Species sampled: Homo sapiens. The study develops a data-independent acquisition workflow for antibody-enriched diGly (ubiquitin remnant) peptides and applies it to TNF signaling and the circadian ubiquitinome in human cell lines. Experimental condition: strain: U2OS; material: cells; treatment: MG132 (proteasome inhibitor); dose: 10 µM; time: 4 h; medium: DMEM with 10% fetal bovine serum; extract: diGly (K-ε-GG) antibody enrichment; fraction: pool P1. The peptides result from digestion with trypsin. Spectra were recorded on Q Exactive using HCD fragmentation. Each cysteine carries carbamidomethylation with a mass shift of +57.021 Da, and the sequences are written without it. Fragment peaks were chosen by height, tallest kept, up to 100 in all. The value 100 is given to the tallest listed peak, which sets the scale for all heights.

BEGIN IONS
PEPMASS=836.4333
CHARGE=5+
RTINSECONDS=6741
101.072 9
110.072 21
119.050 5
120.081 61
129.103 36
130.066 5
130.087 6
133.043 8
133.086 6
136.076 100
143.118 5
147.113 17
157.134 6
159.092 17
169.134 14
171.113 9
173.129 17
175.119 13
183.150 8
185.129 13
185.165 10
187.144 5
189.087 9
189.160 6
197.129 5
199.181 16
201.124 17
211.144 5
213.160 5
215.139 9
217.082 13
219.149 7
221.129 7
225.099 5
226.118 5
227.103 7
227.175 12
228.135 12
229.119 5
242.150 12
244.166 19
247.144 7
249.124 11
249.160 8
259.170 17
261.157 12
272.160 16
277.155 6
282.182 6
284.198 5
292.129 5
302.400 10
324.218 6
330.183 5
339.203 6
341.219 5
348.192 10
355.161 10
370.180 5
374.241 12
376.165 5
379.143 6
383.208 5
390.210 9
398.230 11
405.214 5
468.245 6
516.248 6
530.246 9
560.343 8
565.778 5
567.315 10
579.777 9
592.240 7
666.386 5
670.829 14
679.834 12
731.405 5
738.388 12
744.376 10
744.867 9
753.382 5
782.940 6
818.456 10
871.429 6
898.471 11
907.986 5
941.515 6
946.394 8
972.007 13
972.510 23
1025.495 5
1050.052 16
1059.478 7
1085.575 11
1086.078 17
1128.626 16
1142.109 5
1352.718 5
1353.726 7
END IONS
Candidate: SECSKPEQLVVTFVAGYIAGVFCAIVSHPADSVVSVLNK (almost certain)
Formula: C187H297N47O57S2
Mass error: +1.8 ppm
From protein: Solute carrier family 25 member 3 (SLC25A3, Q00325)
Protein positions: 255-293
Species: Homo sapiens
Observed mass: 4177.130 Da
Matched peaks:
m/z 136.076: immonium Y
m/z 120.081: immonium F
m/z 129.103: y1-H2O
m/z 972.510: y18++ M+1
m/z 110.072: immonium H
m/z 147.113: y1
m/z 201.124: internal VT
m/z 1086.078: y21++ M+1
m/z 173.129: internal VT-CO
m/z 1050.052: y20++
m/z 272.160: y5-NH3++
m/z 1128.626: y11
m/z 670.829: b12-H2O++
m/z 972.007: y18++
m/z 185.129: internal IA
m/z 217.082: b2
m/z 261.157: y2
m/z 242.150: internal QL
m/z 228.135: internal LN
m/z 374.241: y3
m/z 679.834: b12++
m/z 249.124: internal TF
m/z 1085.575: y21++
m/z 898.471: y17++
m/z 818.456: y16++
m/z 348.192: internal VTF
m/z 355.161: internal PEQ
m/z 185.165: internal LV-CO
m/z 567.315: internal PEQLV
m/z 189.087: a2
m/z 171.113: internal VA
m/z 579.777: b10++
m/z 530.246: b9++
m/z 101.072: immonium Q
m/z 560.343: y5
m/z 249.160: internal YI-CO
m/z 133.043: immonium C(cam)
m/z 946.394: b8
m/z 219.149: internal FV-CO
m/z 227.103: internal PE
m/z 592.240: b5
m/z 1353.726: y13 M+1
m/z 1059.478: b9
m/z 247.144: internal FV
m/z 221.129: internal TF-CO
m/z 468.245: internal PEQL
m/z 782.940: y15++
m/z 157.134: internal IA-CO
m/z 379.143: internal FCA
m/z 277.155: internal YI
m/z 130.087: y1-NH3
m/z 330.183: internal VTF-H2O
m/z 1352.718: y13
m/z 213.160: internal LV
m/z 143.118: internal VA-CO
m/z 405.214: internal AGYI
m/z 1142.109: y22++
m/z 341.219: internal QLV
m/z 666.386: internal PEQLVV
m/z 376.165: internal CSK
m/z 225.099: internal SH
m/z 284.198: internal AIV
m/z 292.129: internal AGY